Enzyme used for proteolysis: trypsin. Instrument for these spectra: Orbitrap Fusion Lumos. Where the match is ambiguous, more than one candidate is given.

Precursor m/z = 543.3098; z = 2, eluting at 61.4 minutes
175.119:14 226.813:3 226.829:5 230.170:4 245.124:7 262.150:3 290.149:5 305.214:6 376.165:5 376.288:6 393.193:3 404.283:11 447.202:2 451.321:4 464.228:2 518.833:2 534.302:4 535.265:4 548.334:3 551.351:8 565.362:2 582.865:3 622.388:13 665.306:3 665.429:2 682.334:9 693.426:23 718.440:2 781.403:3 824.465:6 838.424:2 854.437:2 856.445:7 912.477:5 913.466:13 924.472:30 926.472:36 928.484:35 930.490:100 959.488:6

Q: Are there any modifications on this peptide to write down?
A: Yes. Modification list: a TMTpro tag on the N-terminus.

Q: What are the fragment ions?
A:
mz,ion
175.12,y1 +R
262.15,y2 +S
393.19,y3 +M
464.23,y4 +A
535.27,y5 +A
682.33,y6 +F
404.28,b1 +(tmtpro)-V
551.35,b2 +F
622.39,b3 +A
693.43,b4 +A
824.47,b5 +M
245.12,y2-NH3
376.17,y3-NH3
447.20,y4-NH3
665.31,y6-NH3
376.29,a1
665.43,a4
534.30,prec-H2O 2+
290.15,internal FAA
305.21,whole tag

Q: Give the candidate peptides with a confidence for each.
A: (tmtpro)-VFAAMSR (prob. 99%)

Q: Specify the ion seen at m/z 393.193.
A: Ion y3 is the peak at m/z 393.193: the last 3 residues (MSR), charge 1+.

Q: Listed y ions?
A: y1, y2, y3, y4, y5 and y6.

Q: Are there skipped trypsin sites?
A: No.

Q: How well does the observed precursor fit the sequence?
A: Error +2.4 ppm vs. calculated m/z 543.3085.